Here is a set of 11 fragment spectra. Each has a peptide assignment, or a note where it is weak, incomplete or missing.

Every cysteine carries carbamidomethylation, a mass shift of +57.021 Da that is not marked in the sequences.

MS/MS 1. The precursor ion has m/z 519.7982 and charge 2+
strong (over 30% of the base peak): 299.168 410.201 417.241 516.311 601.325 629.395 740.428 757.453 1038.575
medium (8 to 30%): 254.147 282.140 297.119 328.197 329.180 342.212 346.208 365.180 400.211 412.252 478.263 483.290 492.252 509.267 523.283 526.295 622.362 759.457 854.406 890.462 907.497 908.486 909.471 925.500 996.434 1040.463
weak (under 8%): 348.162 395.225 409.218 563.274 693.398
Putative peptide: IN(-nh3)AQIVAQAK [70%]
Annotated peaks: a3 (254.147) | b3 (282.140) | int N(-nh3)AQ (297.119) | int VAQ (299.168) | y3-H2O (328.197) | y3-NH3 (329.180) | y3 (346.208) | y4-NH3 (400.211) | b4 (410.201) | int AQIV (412.252) | y4 (417.241) | y5 (516.311) | b5 (523.283) | b6 (622.362) | y6 (629.395) | b7 (693.398) | y7-NH3 (740.428) | y7 (757.453) | y9-NH3 (908.486) | y9 (925.500)

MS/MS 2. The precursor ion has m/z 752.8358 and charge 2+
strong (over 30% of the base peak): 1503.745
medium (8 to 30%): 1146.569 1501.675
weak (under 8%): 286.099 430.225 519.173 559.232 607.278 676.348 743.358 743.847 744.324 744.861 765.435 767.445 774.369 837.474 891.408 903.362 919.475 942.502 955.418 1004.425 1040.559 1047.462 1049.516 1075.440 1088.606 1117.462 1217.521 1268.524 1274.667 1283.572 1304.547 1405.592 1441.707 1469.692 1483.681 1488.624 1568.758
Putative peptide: unidentified

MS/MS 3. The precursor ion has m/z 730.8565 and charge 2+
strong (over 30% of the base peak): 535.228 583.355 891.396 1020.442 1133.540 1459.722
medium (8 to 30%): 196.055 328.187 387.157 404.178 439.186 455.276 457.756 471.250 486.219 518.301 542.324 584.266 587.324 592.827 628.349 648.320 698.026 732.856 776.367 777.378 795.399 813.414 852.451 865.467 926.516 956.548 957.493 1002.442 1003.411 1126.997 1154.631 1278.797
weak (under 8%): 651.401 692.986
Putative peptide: VDILEN(deam)QLMDNR [95%]
Mods: deamidation on N6
Calculated monoisotopic mass: 1459.6977 Da
Precursor mass error: +0.5 ppm
Intensity explained: 53%
Backbone bonds with an ion: 6 of 11
Protein match: Glutathione S-transferase Mu 7 (Gstm7, Q80W21)
Annotated peaks: b3 (328.187) | y3-NH3 (387.157) | int LEN(deam)Q (486.219) | y4 (535.228) | y5 (648.320) | y6 (776.367) | b7-H2O (795.399) | b7 (813.414) | y7 (891.396) | y8-H2O (1002.442) | y8-NH3 (1003.411) | y8 (1020.442) | y9 (1133.540)

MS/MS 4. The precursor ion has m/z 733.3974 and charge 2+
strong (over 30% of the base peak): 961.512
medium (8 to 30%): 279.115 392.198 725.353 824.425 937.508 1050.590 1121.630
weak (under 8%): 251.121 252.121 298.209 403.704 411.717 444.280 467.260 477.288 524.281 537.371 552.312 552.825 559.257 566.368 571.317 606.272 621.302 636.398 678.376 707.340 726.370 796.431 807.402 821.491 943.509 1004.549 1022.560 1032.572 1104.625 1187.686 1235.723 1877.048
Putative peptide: MFLIPWSFSPLK [80%]
Annotated peaks: a2 (251.121) | b2 (279.115) | b3 (392.198) | y4 (444.280) | y6 (678.376) | y8 (961.512) | y10 (1187.686)

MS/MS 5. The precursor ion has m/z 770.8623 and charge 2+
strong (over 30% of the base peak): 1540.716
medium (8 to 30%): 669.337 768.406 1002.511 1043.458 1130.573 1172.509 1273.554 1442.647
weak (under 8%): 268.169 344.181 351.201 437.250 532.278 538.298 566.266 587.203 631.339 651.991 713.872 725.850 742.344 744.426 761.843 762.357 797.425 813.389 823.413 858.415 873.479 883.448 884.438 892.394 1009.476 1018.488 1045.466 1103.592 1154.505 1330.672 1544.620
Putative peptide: PGLTECDVMTYVR [98%]
Mods: only the fixed ones
Calculated monoisotopic mass: 1539.7062 Da
Precursor mass error: +2.5 ppm
Intensity explained: 60%
Backbone bonds with an ion: 7 of 12
Protein match: Collagen alpha-2(VI) chain (Col6a2, Q02788)
Annotated peaks: b3 (268.169) | int LTE (344.181) | b4-H2O (351.201) | y3 (437.250) | y4 (538.298) | y5 (669.337) | y6 (768.406) | y8 (1043.458) | y9-H2O (1154.505) | y9 (1172.509) | y10 (1273.554) | prec (1540.716)

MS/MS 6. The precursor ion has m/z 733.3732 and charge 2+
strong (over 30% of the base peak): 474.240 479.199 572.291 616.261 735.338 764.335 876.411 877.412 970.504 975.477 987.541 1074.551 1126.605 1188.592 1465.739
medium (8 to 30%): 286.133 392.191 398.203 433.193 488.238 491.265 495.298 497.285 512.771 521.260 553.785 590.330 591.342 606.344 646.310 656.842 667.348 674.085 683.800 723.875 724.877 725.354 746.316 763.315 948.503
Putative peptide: (+26)-EWHHFLVVNMK [85%]
Mods: an acetaldehyde adduct on the N-terminus
Calculated monoisotopic mass: 1464.7336 Da
Precursor mass error: -1.2 ppm
Intensity explained: 51%
Backbone bonds with an ion: 6 of 10
Annotated peaks: y3 (392.191) | y4-NH3 (474.240) | b3 (479.199) | b7²⁺ (488.238) | y4 (491.265) | int HFLV (497.285) | y5 (590.330) | b4 (616.261) | b6 (876.411) | y8-NH3 (970.504) | b7 (975.477) | y8 (987.541) | b8 (1074.551) | b9 (1188.592) | prec (1465.739)

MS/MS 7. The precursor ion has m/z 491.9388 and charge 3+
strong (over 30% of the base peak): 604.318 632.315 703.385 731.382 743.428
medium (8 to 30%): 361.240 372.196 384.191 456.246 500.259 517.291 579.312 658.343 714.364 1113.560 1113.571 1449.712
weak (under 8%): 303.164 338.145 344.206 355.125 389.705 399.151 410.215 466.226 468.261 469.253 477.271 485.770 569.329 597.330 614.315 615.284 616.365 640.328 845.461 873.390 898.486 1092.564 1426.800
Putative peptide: SQRPYVLT(-h2o)ADTLK [20%]; alternatively SQRPYVLTAD(-h2o)TLK [15%]
Annotated peaks for the first candidate: a3 (344.206) | y3 (361.240) | b3 (372.196) | b4 (469.253) | a5 (604.318) | b5-H2O (614.315) | b5-NH3 (615.284) | b5 (632.315) | a6 (703.385) | b6-NH3 (714.364) | b6 (731.382) | y7 (743.428) | b10 (1113.571)

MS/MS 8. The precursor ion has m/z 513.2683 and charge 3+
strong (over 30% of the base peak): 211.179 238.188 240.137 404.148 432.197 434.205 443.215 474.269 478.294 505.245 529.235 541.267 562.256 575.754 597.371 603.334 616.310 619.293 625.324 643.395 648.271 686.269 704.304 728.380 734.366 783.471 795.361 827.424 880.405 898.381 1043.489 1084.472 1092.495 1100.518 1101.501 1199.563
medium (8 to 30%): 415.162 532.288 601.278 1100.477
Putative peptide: KLPVGFTFS(-h2o)FPCR [35%]
Annotated peaks: y3 (432.197) | b5-NH3 (478.294) | y6 (795.361) | y8 (1043.489) | y9 (1100.518) | y10 (1199.563)

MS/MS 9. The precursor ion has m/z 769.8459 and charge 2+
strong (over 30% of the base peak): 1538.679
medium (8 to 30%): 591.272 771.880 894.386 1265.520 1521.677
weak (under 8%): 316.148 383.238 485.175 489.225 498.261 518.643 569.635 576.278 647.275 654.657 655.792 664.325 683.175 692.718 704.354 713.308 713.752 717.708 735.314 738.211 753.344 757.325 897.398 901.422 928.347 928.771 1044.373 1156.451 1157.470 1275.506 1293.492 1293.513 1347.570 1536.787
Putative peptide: IDESSLTGESDHVK, carrying a sodium ion in place of a proton (+21.982 Da) at an undetermined site [90%]
Annotated peaks: y3 (383.238) | y4 (498.261) | y11²⁺ (591.272) | y12-NH3²⁺ (647.275) | y12²⁺ (655.792) | y13²⁺ (713.308) | y8 (894.386) | b11 (1156.451) | a12 (1265.520) | b12-H2O (1275.506) | b12 (1293.513) | prec (1538.679)

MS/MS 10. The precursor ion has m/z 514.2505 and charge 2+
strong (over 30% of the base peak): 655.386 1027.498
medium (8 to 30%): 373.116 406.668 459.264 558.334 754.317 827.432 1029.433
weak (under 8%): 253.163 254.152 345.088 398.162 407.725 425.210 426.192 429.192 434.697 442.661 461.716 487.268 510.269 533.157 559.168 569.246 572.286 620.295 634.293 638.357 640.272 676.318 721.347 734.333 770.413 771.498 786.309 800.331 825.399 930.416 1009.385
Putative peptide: no confident match

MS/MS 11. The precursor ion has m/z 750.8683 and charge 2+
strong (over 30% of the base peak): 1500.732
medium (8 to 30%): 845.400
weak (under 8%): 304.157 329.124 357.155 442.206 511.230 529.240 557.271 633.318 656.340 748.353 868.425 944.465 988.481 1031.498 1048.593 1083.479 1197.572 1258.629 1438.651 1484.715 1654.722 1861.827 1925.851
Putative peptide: not identified

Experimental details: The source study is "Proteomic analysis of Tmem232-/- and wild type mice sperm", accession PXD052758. The biological source of the sample is Mus musculus. The sample was digested using trypsin. Instrument of acquisition: timsTOF Pro. The peak lists were processed by MaxQuant, which moves fragments of known charge to their 1+ m/z.